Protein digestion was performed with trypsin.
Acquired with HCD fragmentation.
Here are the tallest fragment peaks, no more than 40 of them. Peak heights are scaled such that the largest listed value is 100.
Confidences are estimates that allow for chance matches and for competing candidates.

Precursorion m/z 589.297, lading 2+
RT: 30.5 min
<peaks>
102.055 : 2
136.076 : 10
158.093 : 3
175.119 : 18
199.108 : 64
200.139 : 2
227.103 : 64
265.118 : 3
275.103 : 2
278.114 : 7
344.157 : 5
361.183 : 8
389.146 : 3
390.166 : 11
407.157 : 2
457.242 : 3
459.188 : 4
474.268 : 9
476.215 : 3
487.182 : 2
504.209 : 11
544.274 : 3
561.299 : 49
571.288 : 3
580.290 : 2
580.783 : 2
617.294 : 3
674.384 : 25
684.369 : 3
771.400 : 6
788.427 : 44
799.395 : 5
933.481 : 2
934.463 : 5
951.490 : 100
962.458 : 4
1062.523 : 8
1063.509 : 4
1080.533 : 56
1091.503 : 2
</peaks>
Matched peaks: {"y1 +R": 175.119, "y3 +GE": 361.183, "y4 +L": 474.268, "y5 +S": 561.299, "y6 +I": 674.384, "y7 +N": 788.427, "y8 +Y": 951.490, "y9 +E": 1080.533, "b2 +PE": 227.103, "b3 +Y": 390.166, "b4 +N": 504.209, "b5 +I": 617.294, "y1-NH3": 158.093, "y3-NH3": 344.157, "y4-NH3": 457.242, "y5-NH3": 544.274, "y7-NH3": 771.400, "y8-H2O": 933.481, "y8-NH3": 934.463, "y9-H2O": 1062.523, "y9-NH3": 1063.509, "b4-NH3": 487.182, "b7-H2O": 799.395, "a2": 199.108, "a4": 476.215, "precursor-H2O 2+": 580.290, "precursor-NH3 2+": 580.783, "YN internal": 278.114, "EYN-H2O internal": 389.146, "EYN internal": 407.157, "imm(E)": 102.055, "imm(Y)": 136.076}
Rank 1: PEYNISLGER
Reliability: near certain, 99%
Modifications: none; Molecular formula: C51H80N14O18; Monoisotopic mass: 1176.5775 Da; Cleavages seen: 8 of 9; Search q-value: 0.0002; Observed mass: 1176.579 Da; Specificity: one end was not made by the enzyme; Order taken from the database: G8-E9